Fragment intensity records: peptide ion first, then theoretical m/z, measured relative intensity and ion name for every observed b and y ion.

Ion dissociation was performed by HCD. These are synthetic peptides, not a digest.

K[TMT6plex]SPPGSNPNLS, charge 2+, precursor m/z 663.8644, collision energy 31
[333.177, 2] "y3";
[348.716, 1] "b5 2+";
[392.232, 2] "b6 2+";
[430.230, 42] "y4";
[445.297, 65] "b2";
[449.253, 21] "b7 2+";
[497.780, 13] "b8 2+";
[544.273, 2] "y5";
[554.801, 30] "b9 2+";
[611.343, 65] "b10 2+";
[696.424, 7] "b5";
[783.456, 11] "b6";
[785.379, 3] "y8";
[882.432, 25] "y9";
[897.499, 100] "b7";
[1108.595, 1] "b9"

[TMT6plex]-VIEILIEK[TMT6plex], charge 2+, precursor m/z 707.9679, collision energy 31
[329.239, 89] "b1";
[376.276, 65] "y1";
[442.323, 47] "b2";
[505.318, 67] "y2";
[571.365, 100] "b3";
[618.402, 70] "y3";
[684.449, 62] "b4";
[731.486, 78] "y4";
[797.533, 71] "b5";
[844.570, 48] "y5";
[910.617, 54] "b6";
[973.613, 59] "y6";
[1039.660, 28] "b7";
[1086.697, 90] "y7"

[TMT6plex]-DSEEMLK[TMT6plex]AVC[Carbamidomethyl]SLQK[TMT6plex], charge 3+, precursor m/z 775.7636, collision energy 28
[376.276, 50] "y1";
[646.352, 50] "b7 2+";
[681.871, 50] "b8 2+";
[731.405, 100] "b9 2+"

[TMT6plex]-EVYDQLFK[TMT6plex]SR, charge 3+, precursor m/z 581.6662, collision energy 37
[175.119, 16] "y1";
[262.151, 4] "y2";
[310.208, 2] "y3 2+";
[359.213, 22] "b1";
[383.742, 5] "y4 2+";
[440.284, 5] "y5 2+";
[458.281, 26] "b2";
[504.314, 100] "y6 2+";
[561.827, 4] "y7 2+";
[619.409, 5] "y3";
[621.345, 19] "b3";
[643.359, 12] "y8 2+";
[692.893, 21] "y9 2+";
[736.371, 86] "b4";
[741.424, 10] "b8 2+";
[766.477, 10] "y4";
[784.940, 17] "b9 2+";
[864.430, 25] "b5";
[879.561, 4] "y5";
[977.514, 7] "b6";
[1007.620, 4] "y6";
[1122.647, 5] "y7";
[1124.583, 3] "b7";
[1285.710, 5] "y8";
[1384.779, 1] "y9"

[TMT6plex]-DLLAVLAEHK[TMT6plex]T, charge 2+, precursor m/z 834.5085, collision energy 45
[345.197, 100] "b1";
[458.281, 67] "b2";
[477.323, 21] "y2";
[571.365, 63] "b3";
[614.382, 19] "y3";
[642.402, 73] "b4";
[741.471, 37] "b5";
[743.425, 5] "y4";
[814.462, 4] "y5";
[854.555, 13] "b6";
[925.592, 6] "b7";
[927.546, 4] "y6";
[1026.615, 2] "y7";
[1054.635, 4] "b8"

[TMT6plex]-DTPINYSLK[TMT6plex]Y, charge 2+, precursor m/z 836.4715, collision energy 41
[345.197, 100] "b1";
[446.245, 62] "b2";
[539.339, 46] "y2";
[543.298, 7] "b3";
[652.423, 20] "y3";
[656.382, 23] "b4";
[739.455, 35] "y4";
[745.935, 4] "b9 2+";
[770.425, 43] "b5";
[902.518, 21] "y5";
[933.488, 18] "b6";
[1016.561, 21] "y6";
[1020.520, 21] "b7";
[1129.646, 4] "y7";
[1133.604, 7] "b8";
[1226.698, 15] "y8";
[1327.746, 5] "y9"

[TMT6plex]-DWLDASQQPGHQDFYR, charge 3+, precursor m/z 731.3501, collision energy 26
[175.119, 9] "y1";
[338.182, 2] "y2";
[345.197, 4] "b1";
[433.201, 12] "y6 2+";
[461.712, 2] "y7 2+";
[485.251, 17] "y3";
[510.238, 78] "y8 2+";
[531.276, 5] "b2";
[574.268, 3] "y9 2+";
[600.278, 10] "y4";
[644.361, 18] "b3";
[681.813, 4] "y11 2+";
[717.331, 11] "y12 2+";
[759.387, 41] "b4";
[796.886, 6] "b12 2+";
[830.425, 35] "b5";
[854.400, 15] "b13 2+";
[865.395, 8] "y6";
[917.457, 23] "b6";
[922.417, 6] "y7";
[924.427, 3] "y15 2+";
[1009.466, 4] "b15 2+";
[1019.469, 100] "y8";
[1045.515, 29] "b7";
[1147.528, 10] "y9";
[1173.574, 27] "b8";
[1327.648, 3] "b10"

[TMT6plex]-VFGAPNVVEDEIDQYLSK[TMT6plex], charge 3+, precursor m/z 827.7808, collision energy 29
[329.239, 7] "b1";
[376.276, 47] "y1";
[463.308, 100] "y2";
[476.307, 6] "b2";
[533.328, 3] "b3";
[576.392, 87] "y3";
[604.366, 63] "b4";
[739.455, 47] "y4";
[815.461, 42] "b6";
[867.514, 19] "y5";
[914.530, 66] "b7";
[982.541, 52] "y6";
[1013.598, 51] "b8";
[1095.625, 12] "y7";
[1142.641, 24] "b9";
[1257.668, 13] "b10";
[1339.694, 5] "y9";
[1386.710, 25] "b11";
[1468.737, 9] "y10";
[1499.794, 9] "b12";
[1614.821, 5] "b13"

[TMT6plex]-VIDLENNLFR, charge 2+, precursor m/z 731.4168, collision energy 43
[175.119, 100] "y1";
[322.187, 20] "y2";
[329.239, 93] "b1";
[435.271, 12] "y3";
[442.323, 26] "b2";
[549.314, 8] "y4";
[557.350, 99] "b3";
[663.357, 25] "y5";
[670.434, 33] "b4";
[792.400, 6] "y6";
[799.476, 34] "b5";
[905.484, 50] "y7";
[913.519, 19] "b6";
[1020.511, 11] "y8";
[1027.562, 14] "b7";
[1133.595, 13] "y9";
[1140.646, 1] "b8"

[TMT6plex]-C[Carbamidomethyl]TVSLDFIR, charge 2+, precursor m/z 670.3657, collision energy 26
[175.119, 29] "y1";
[288.203, 2] "y2";
[390.201, 13] "b1";
[435.271, 86] "y3";
[491.249, 4] "b2";
[550.298, 2] "y4";
[590.317, 10] "b3";
[663.382, 2] "y5";
[677.349, 5] "b4";
[750.414, 6] "y6";
[790.433, 6] "b5";
[849.483, 5] "y7";
[905.460, 100] "b6";
[950.531, 13] "y8";
[1052.528, 25] "b7";
[1165.612, 17] "b8"

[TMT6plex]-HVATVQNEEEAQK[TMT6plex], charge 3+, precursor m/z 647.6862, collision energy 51
[184.118, 3] "b1 2+";
[233.652, 10] "b2 2+";
[269.171, 10] "b3 2+";
[319.695, 7] "b4 2+";
[367.229, 100] "b1";
[369.229, 1] "b5 2+";
[376.276, 33] "y1";
[466.298, 50] "b2";
[504.334, 14] "y2";
[537.335, 44] "b3";
[575.371, 13] "y3";
[638.382, 29] "b4";
[704.414, 6] "y4";
[737.451, 6] "b5";
[833.457, 2] "y5";
[865.509, 3] "b6"